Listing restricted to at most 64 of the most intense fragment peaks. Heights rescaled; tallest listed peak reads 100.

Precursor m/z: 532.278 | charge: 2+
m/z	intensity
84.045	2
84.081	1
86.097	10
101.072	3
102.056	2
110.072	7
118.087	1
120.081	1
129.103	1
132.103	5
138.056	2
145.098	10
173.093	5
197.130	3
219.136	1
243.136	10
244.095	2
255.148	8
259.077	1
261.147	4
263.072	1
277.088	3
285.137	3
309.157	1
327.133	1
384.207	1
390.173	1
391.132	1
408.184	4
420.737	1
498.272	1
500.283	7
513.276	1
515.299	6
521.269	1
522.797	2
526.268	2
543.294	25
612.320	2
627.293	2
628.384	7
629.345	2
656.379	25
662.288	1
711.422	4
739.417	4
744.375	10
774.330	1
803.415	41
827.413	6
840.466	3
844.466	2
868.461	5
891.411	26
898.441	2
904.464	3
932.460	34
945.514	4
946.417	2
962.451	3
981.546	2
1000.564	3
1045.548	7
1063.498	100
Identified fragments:
132.103: y1
261.147: y2
408.184: y3
521.269: y4
543.294: b5
656.379: b6
803.415: b7
932.460: b8
243.136: y2-H2O
390.173: y3-H2O
526.268: b5-NH3
739.417: b7-CH4SO
868.461: b8-CH4SO
515.299: a5
628.384: a6
904.464: a8
500.283: parent-CH4SO++
84.045: imm. E-H2O
86.097: imm. L/I
102.056: imm. E
Assignment: RISGEIM(+15.99)EL
Posterior probability: 99%
Mods: oxidation on M7
Formula: C44H78N12O16S
Intensity explained: 44%
Bond coverage: 4 of 8
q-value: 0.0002
Protein's organism: Homo sapiens
Neutral mass: 1062.541 Da
Stretches of unproven order: R1-E5
Probably co-isolated: TAM(+15.99)DQVFHV (2+, m/z 532.25): y1 118.087, b2 173.093, y2 255.148, y5 629.345, b6 662.288, y6 744.375, y7 891.411, b8 946.417, y8 962.451

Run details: The sample originates from Homo sapiens. Conditions of this sample: run type: fraction series; strain: SK-N-MC expressing HLA-A*02:01; material: cells; health: Ewing sarcoma; treatment: untreated; extract: HLA class I peptides (bb7.2 immunoprecipitation); fraction: 4. No protease was added before measurement. Measurements were performed with Orbitrap Fusion as the instrument.